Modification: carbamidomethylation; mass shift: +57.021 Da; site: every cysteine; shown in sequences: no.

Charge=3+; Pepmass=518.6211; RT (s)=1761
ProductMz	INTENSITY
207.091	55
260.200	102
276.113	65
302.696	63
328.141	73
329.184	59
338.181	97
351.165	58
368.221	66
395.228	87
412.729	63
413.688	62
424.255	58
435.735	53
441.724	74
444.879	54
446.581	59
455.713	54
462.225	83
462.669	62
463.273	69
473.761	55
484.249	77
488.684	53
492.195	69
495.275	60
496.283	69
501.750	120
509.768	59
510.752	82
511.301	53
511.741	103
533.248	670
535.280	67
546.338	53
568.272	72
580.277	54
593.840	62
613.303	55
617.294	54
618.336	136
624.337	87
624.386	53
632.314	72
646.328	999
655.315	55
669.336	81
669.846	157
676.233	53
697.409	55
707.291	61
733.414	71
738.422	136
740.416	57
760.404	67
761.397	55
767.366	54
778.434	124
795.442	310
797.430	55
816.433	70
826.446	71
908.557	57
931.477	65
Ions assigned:
260.200: y2
511.301: y4
624.386: y5
738.422: y6
795.442: y7
533.248: b4
646.328: b5
816.433: b7
778.434: y7-NH3
618.336: a5
Top candidate: NRDFLLGNLNHIK (confidence 99%)
Molecular formula: C69H112N22O19; Monoisotopic mass: 1552.8474 Da; Matched intensity: 42%; Bond coverage: 7 of 12; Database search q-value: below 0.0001; Neutral mass: 1552.841 Da; Order taken from the database: N1-F4, N10-H11, I12-K13

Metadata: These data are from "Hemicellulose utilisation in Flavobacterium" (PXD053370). The sample is from Flavobacterium sp. F52. Experimental condition: strain: DSM2064 (UW101); material: whole cells; medium: minimal A medium with xyloglucan. Digest: trypsin. Spectrometer: Orbitrap Fusion.